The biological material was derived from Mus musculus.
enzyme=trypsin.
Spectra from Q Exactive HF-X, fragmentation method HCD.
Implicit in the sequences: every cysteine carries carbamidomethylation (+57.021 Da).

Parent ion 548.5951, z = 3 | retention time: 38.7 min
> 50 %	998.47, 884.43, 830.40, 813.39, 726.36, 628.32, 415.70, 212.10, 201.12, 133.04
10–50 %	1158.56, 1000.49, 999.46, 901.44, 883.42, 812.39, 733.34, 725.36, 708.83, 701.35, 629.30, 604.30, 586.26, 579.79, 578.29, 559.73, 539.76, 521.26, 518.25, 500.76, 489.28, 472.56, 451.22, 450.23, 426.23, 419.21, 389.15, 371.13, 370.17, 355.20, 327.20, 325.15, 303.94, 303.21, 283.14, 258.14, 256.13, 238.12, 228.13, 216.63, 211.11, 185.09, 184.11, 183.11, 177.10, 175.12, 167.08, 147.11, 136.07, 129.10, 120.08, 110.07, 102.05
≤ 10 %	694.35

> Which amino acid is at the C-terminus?
Residue: arginine (R).

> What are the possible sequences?
  EVCPSAVAPEDGEKR (confidence 99%)

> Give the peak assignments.
175.12 = y1 | 303.21 = y2 | 216.63 = y3++ | 489.28 = y4 | 604.30 = y5 | 733.34 = y6 | 830.40 = y7 | 415.70 = y7++ | 901.44 = y8 | 451.22 = y8++ | 1000.49 = y9 | 500.76 = y9++ | 1158.56 = y11 | 579.79 = y11++ | 628.32 = y12++ | 419.21 = y12+++ | 472.56 = y13+++ | 389.15 = b3 | 812.39 = y7-H2O | 883.42 = y8-H2O | 211.11 = b2-H2O | 371.13 = b3-H2O | 102.05 = a1 | 201.12 = a2 | 238.12 = int. PSA-H2O | 256.13 = int. PSA | 258.14 = int. SAV | 355.20 = int. PSAV | 426.23 = int. PSAVA | 133.04 = imm. C(cam)